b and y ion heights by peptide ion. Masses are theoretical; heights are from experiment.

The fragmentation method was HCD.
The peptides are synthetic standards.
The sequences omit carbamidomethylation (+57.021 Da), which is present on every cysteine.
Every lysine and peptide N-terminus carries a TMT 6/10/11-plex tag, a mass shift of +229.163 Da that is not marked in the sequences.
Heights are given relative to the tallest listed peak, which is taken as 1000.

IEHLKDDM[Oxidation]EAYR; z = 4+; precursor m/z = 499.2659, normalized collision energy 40
175.119 220 = y1
305.182 320 = b3 2+
338.182 80 = y2
343.254 220 = b1
360.571 90 = b5 3+
361.724 20 = b4 2+
398.913 170 = b6 3+
409.219 200 = y3
437.255 200 = b7 3+
472.297 1000 = b2
486.267 10 = b8 3+
538.262 130 = y4
540.352 10 = b5 2+
597.866 30 = b6 2+
609.356 400 = b3
636.808 20 = y8 2+
655.379 70 = b7 2+
685.297 20 = y5
722.440 20 = b4

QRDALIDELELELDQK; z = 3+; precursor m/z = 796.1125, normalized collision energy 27
315.182 222 = b3 2+
376.276 222 = y1
504.334 444 = y2
521.298 556 = b7 2+
585.819 222 = b8 2+
619.361 556 = y3
642.361 333 = b9 2+
706.883 778 = b10 2+
732.445 444 = y4
763.425 556 = b11 2+
827.946 1000 = b12 2+
861.488 333 = y5
884.488 333 = b13 2+
942.002 333 = b14 2+
974.572 111 = y6

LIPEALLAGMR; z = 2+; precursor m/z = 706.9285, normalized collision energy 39
175.119 174 = y1
306.159 23 = y2
343.254 1000 = b1
363.181 23 = y3
434.218 47 = y4
456.338 628 = b2
479.263 12 = y9 2+
547.302 35 = y5
660.386 35 = y6
682.434 93 = b4
731.423 186 = y7
753.471 174 = b5
860.466 47 = y8
866.555 186 = b6
957.519 907 = y9
979.639 47 = b7
1050.676 23 = b8
1070.603 244 = y10
1107.698 35 = b9

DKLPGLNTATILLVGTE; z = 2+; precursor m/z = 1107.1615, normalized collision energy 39
148.060 36 = y1
249.108 24 = y2
306.130 12 = y3
345.197 71 = b1
649.398 405 = b8 2+
684.916 595 = b9 2+
702.455 107 = b2
735.440 1000 = b10 2+
791.982 179 = b11 2+
815.539 179 = b3
848.524 107 = b12 2+
969.613 24 = b5
1082.697 36 = b6
1196.740 24 = b7
1368.825 24 = b9
1469.873 24 = b10

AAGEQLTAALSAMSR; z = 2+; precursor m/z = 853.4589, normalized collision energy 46
175.119 830 = y1
262.151 170 = y2
301.207 1000 = b1
372.244 470 = b2
393.191 90 = y3
429.266 400 = b3
454.237 110 = y9 2+
464.229 120 = y4
551.261 100 = y5
558.308 650 = b4
664.345 50 = y6
686.367 720 = b5
735.382 50 = y7
799.451 170 = b6
806.419 70 = y8
900.499 90 = b7
907.467 60 = y9
971.536 70 = b8
1020.551 30 = y10
1042.573 70 = b9
1148.609 40 = y11
1334.673 10 = y13
1405.710 10 = y14